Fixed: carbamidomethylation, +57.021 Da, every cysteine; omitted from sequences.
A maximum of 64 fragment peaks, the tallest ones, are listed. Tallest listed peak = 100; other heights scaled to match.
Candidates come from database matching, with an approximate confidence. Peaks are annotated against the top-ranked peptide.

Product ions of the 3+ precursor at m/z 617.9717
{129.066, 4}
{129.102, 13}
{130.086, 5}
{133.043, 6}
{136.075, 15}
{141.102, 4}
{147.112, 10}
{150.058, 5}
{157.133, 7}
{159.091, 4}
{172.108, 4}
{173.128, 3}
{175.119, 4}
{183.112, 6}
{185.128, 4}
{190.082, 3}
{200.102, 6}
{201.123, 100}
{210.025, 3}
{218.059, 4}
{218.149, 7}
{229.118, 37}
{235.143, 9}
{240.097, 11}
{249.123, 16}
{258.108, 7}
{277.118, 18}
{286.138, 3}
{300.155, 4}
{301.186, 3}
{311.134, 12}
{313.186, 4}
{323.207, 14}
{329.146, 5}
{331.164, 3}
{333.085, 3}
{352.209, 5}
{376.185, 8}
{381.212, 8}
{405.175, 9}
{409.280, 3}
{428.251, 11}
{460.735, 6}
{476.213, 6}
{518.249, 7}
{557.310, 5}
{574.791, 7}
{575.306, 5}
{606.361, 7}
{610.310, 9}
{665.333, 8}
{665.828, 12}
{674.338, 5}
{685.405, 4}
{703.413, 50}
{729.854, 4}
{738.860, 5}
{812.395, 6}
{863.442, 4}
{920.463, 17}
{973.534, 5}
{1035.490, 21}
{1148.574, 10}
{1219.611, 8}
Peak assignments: 147.112 -> y1 +K, 218.149 -> y2 +A, 381.212 -> y3 +Y, 606.361 -> y5 +PK, 703.413 -> y6 +P, 352.209 -> y6++, 863.442 -> y7 +C, 920.463 -> y8 +G, 460.735 -> y8++, 1035.490 -> y9 +D, 518.249 -> y9++, 1148.574 -> y10 +L, 574.791 -> y10++, 1219.611 -> y11 +A, 610.310 -> y11++, 674.338 -> y12++ +Q, 738.860 -> y13++ +E, 812.395 -> y14++ +F, 229.118 -> b2 +DL, 376.185 -> b3 +F, 129.102 -> y1-H2O, 130.086 -> y1-NH3, 665.333 -> y12-H2O++, 665.828 -> y12-NH3++, 729.854 -> y13-H2O++, 201.123 -> a2, 157.133 -> int. AL-CO, 172.108 -> int. QA-CO, 185.128 -> int. AL, 200.102 -> int. QA, 218.059 -> int. GC, 240.097 -> int. EQ-H2O, 249.123 -> int. FE-CO, 258.108 -> int. EQ, 277.118 -> int. FE, 286.138 -> int. LDG, 300.155 -> int. ALD, 311.134 -> int. EQA-H2O, 313.186 -> int. QAL, 323.207 -> int. PPK, 329.146 -> int. EQA, 333.085 -> int. DGC, 405.175 -> int. FEQ, 476.213 -> int. FEQA, 557.310 -> int. PPKYA, 133.043 -> imm(C(cam)), 136.075 -> imm(Y)
Likeliest peptide: DLFEQALDGCPPKYAK
Assignment confidence: 99%
Competing matches: n/a
Mods: only the fixed ones
Formula: C83H126N20O26S
Monoisotopic mass: 1850.8873 Da
Explained intensity: 87%
Bond coverage: 13 of 15
Source protein: Pre-mRNA-splicing factor SYF1 (Xab2, Q9DCD2)
Residues: 578-593
Taxon: Mus musculus
Precursor neutral mass: 1850.893 Da

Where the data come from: Derived from Mus musculus. Conditions of this sample: strain: E14TG2a embryonic stem cells; material: nuclear extract; genotype: control (no tagged E2F6); treatment: anti-HA immunoprecipitation. Which instrument? Q Exactive Plus.